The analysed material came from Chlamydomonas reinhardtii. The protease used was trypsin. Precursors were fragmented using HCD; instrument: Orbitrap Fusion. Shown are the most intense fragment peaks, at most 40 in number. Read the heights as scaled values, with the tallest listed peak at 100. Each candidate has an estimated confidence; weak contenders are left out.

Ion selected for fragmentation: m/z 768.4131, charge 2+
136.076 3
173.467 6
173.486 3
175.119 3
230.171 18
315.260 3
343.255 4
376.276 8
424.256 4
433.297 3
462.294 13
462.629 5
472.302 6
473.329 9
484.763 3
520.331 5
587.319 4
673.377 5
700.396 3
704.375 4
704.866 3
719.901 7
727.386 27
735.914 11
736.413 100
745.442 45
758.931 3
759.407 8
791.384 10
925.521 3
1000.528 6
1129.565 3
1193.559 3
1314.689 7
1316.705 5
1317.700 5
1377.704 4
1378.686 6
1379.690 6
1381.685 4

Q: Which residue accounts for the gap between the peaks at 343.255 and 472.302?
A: Spacing 129.047 -> glutamate (E), residue mass 129.043.

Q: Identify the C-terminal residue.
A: K, that is, lysine.

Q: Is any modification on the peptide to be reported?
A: Modified: yes (a TMT 6/10/11-plex tag on the N-terminus, oxidation on M4 and a TMT 6/10/11-plex tag on K11).

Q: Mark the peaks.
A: y1 376.276, y2 433.297, y3 520.331, y6 745.442, y10 1193.559, b1 343.255, b2 472.302, b5 791.384, y9-CH4SO 1000.528, y10-CH4SO 1129.565, b5-CH4SO 727.386, a1 315.260, precursor-CH4SO++ 736.413, precursor-H2O++ 759.407, whole tag 230.171

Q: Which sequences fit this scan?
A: [+229.1629]-LEGM[+15.9949]DPGASGK[+229.1629] - 0.99

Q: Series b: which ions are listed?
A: b1, b2 and b5.

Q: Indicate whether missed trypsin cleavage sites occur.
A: Zero.

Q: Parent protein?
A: cGMP-dependent protein kinase (CL-PK2, Q9FXQ0), residues 357 to 367 (other genes whose proteins hold it: 2).

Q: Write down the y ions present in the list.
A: y1, y2, y3, y6 and y10.